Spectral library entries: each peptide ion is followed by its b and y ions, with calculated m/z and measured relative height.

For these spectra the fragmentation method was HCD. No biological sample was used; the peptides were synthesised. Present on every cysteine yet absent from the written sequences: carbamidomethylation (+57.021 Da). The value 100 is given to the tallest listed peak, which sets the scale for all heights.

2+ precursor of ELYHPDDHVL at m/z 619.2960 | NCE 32
[132.102, 23] [y1]
[231.170, 25] [y2]
[243.134, 35] [b2]
[416.701, 30] [y7++]
[483.256, 13] [y4]
[498.233, 17] [y8++]
[504.215, 85] [b8++]
[543.256, 45] [b4]
[553.749, 22] [b9++]
[695.336, 100] [y6]
[755.336, 10] [b6]
[832.395, 29] [y7]
[870.363, 90] [b7]
[995.458, 12] [y8]
[1007.422, 78] [b8]

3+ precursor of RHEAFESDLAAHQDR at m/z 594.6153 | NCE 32
[175.119, 20] [y1]
[247.627, 7] [b4++]
[278.135, 32] [y4++]
[290.146, 6] [y2]
[294.167, 4] [b2]
[313.654, 23] [y5++]
[321.161, 6] [b5++]
[349.172, 21] [y6++]
[385.683, 26] [b6++]
[405.714, 25] [y7++]
[418.204, 25] [y3]
[423.210, 10] [b3]
[429.199, 8] [b7++]
[463.228, 4] [y8++]
[486.712, 100] [b8++]
[506.744, 6] [y9++]
[543.254, 14] [b9++]
[555.263, 54] [y4]
[578.773, 6] [b10++]
[626.300, 61] [y5]
[641.315, 19] [b5]
[697.338, 65] [y6]
[770.358, 14] [b6]
[804.363, 9] [b14++]
[810.422, 15] [y7]
[813.369, 6] [y14++]
[857.390, 4] [b7]
[925.449, 9] [y8]
[972.417, 80] [b8]
[1012.481, 10] [y9]
[1085.501, 10] [b9]
[1141.523, 3] [y10]
[1156.538, 6] [b10]
[1227.575, 14] [b11]

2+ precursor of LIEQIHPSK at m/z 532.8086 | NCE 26
[147.113, 5] [y1]
[227.175, 32] [b2]
[234.145, 3] [y2]
[331.198, 32] [y3]
[356.218, 4] [b3]
[419.725, 16] [y7++]
[468.257, 13] [y4]
[476.267, 18] [y8++]
[484.277, 7] [b4]
[581.341, 9] [y5]
[597.361, 4] [b5]
[709.399, 17] [y6]
[734.420, 18] [b6]
[838.442, 100] [y7]
[951.526, 9] [y8]

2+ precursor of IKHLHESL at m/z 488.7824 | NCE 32
[110.071, 29] [Imm-H]
[132.102, 27] [y1]
[219.134, 38] [y2]
[242.186, 23] [b2]
[368.193, 20] [y6++]
[379.245, 17] [b3]
[379.719, 23] [b6++]
[423.235, 43] [b7++]
[432.240, 59] [y7++]
[485.235, 89] [y4]
[492.329, 9] [b4]
[598.320, 24] [y5]
[629.388, 12] [b5]
[735.378, 100] [y6]
[758.431, 10] [b6]
[863.473, 37] [y7]

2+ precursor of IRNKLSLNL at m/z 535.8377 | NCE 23
[246.145, 50] [y2]
[413.269, 30] [b7++]
[470.290, 60] [b8++]
[479.296, 100] [y8++]
[512.330, 10] [b4]
[625.414, 30] [b5]
[712.446, 20] [b6]
[825.531, 60] [b7]

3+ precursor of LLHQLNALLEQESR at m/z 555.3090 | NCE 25
[175.119, 3] [y1]
[227.175, 3] [b2]
[260.130, 2] [y4++]
[262.151, 13] [y2]
[324.651, 4] [y5++]
[360.214, 5] [b6++]
[364.234, 2] [b3]
[381.193, 17] [y6++]
[391.194, 17] [y3]
[395.732, 25] [b7++]
[437.735, 6] [y7++]
[452.274, 22] [b8++]
[492.293, 3] [b4]
[508.816, 6] [b9++]
[519.252, 48] [y4]
[573.338, 3] [b10++]
[605.377, 4] [b5]
[648.295, 96] [y5]
[719.420, 8] [b6]
[761.379, 100] [y6]
[790.457, 71] [b7]
[874.463, 8] [y7]
[903.541, 50] [b8]
[945.500, 3] [y8]
[1016.625, 8] [b9]
[1145.668, 2] [b10]

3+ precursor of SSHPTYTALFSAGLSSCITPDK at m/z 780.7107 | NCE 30
[147.113, 14] [y1]
[262.140, 7] [y2]
[312.130, 12] [b3]
[359.193, 100] [y3]
[423.193, 5] [b8++]
[460.240, 33] [y4]
[479.735, 4] [b9++]
[660.815, 6] [b13++]
[673.294, 5] [b6]
[733.355, 18] [y6]
[820.387, 24] [y7]
[845.379, 40] [b8]
[907.419, 63] [y8]
[958.463, 58] [b9]
[1020.503, 20] [y9]
[1077.525, 62] [y10]
[1105.531, 19] [b10]
[1148.562, 16] [y11]
[1235.594, 19] [y12]
[1320.622, 19] [b13]